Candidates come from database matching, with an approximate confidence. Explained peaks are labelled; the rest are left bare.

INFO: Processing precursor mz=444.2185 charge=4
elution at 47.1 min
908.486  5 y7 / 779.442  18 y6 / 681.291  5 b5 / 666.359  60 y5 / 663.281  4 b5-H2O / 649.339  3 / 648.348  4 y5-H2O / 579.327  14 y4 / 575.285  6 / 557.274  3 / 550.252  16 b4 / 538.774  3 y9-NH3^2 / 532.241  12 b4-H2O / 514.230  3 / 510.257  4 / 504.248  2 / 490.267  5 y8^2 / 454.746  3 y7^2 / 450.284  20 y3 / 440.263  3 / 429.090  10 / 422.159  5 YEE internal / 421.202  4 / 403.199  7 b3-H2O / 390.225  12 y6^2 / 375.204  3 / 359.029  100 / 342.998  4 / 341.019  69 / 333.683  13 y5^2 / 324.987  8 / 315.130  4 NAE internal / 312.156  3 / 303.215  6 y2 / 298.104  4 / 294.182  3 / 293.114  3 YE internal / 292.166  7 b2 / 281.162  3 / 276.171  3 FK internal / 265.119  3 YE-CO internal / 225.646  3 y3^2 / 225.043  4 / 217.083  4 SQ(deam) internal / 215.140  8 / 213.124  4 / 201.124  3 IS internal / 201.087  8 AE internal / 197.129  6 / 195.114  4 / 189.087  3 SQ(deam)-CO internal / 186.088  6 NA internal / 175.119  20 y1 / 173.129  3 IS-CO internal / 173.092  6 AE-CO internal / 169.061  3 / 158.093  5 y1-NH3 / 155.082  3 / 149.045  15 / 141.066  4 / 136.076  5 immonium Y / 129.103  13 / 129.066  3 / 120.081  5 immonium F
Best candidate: KYEEMNAEISQ(deam)FKR 0.99
PTMs: deamidation on Q11; Molecular formula: C77H120N20O26S; Precursor error: +2.6 ppm; Explained intensity: 50%; Bonds covered: 11 of 13; Measured neutral mass: 1772.845 Da; Order not shown by the fragments: K1-Y2

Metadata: This one is from Homo sapiens. The digest was prepared with trypsin. The fragments were produced by HCD.